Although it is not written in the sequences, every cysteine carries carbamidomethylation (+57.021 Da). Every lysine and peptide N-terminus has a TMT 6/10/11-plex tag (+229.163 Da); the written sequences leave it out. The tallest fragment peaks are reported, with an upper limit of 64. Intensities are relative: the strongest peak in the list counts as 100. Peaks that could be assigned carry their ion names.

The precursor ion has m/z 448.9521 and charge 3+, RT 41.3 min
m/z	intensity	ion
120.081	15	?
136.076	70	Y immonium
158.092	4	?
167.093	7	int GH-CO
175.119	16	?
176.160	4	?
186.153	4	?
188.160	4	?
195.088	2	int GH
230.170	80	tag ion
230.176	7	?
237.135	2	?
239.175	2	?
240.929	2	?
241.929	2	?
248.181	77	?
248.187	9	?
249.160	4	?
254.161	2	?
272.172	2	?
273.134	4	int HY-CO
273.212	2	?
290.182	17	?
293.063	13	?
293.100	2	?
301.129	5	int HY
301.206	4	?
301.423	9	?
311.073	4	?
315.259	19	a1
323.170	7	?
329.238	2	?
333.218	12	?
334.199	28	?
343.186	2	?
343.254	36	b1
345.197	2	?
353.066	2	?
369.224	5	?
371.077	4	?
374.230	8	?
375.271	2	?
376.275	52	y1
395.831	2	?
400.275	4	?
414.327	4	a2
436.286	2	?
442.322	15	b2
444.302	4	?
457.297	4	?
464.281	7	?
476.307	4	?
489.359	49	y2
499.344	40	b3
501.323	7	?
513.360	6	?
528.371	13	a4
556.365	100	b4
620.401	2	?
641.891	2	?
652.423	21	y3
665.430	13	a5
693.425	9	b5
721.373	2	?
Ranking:
1) IVGGHYLK (prob. 99%)
Error: +1.0 ppm
Share of listed intensity explained: 63%
Bond coverage: 7 of 7
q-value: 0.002
Protein's organism: Mus musculus

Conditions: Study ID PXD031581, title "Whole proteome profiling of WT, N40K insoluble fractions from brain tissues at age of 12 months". The sample material stems from Mus musculus. The sample: run type: fraction series; material: hippocampus; time: 12 months of age; extract: RIPA-insoluble fraction (8 M urea, 2% SDS); tmt mix: wild type and N40K transgenic; fraction: 30. Digestion was done with trypsin. The peptide ions were fragmented by HCD; the mass spectrometer was Q Exactive HF.